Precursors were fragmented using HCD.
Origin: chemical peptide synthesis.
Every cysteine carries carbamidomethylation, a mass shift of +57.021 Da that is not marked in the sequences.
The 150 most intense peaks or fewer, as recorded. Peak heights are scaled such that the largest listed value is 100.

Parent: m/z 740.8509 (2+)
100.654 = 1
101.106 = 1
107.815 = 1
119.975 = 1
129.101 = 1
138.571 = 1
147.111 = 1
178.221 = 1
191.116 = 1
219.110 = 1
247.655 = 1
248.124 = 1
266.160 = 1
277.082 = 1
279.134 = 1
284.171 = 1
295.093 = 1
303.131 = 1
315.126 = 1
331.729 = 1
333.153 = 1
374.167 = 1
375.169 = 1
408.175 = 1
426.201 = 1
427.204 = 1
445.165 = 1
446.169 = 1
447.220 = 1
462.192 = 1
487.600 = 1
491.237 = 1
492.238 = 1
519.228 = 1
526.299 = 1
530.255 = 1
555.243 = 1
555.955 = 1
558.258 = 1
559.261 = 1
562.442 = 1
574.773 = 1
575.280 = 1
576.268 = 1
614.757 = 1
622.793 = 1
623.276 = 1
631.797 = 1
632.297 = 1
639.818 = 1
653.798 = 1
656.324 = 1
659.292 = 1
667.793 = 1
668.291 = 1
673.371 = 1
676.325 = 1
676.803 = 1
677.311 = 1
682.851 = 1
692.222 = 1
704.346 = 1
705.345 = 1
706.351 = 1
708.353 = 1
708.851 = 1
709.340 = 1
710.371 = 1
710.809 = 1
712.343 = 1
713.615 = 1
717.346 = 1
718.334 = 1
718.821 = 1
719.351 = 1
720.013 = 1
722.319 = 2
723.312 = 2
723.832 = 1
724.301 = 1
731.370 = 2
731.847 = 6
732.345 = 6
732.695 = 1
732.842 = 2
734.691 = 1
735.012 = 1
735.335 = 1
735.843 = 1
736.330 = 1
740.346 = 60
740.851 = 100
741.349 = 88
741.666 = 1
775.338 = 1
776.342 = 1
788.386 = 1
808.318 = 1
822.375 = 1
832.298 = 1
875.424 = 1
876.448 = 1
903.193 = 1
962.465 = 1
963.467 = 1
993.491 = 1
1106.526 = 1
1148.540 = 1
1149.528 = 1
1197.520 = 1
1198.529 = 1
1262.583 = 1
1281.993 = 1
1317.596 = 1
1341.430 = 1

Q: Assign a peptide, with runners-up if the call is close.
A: AFNWSSDFNKHK, very strong, 99%

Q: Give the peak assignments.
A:
immonium K	101.106
y1-H2O	129.101
y1	147.111
a2	191.116
b2	219.110
y2-H2O	266.160
y2	284.171
b3	333.153
a4	491.237
a4 M+1	492.238
b4	519.228
y4	526.299
y9^2	574.773
y10-H2O^2	622.793
y10-NH3^2	623.276
y10^2	631.797
y10^2 M+1	632.297
b11^2	667.793
b11^2 M+1	668.291
y5	673.371
prec-H2O^2	731.847
prec-H2O^2 M+1	732.345
prec-H2O^2 M+2	732.842
y6	788.386
b7	808.318
y7	875.424
y8	962.465
y8 M+1	963.467
y9	1148.540
b10	1197.520
b10 M+1	1198.529
y10	1262.583

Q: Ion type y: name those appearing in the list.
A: y1, y2, y4, y5, y6, y7, y8, y9 and y10.

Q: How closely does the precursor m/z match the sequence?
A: The error is -1.5 ppm relative to the theoretical m/z of 740.8520.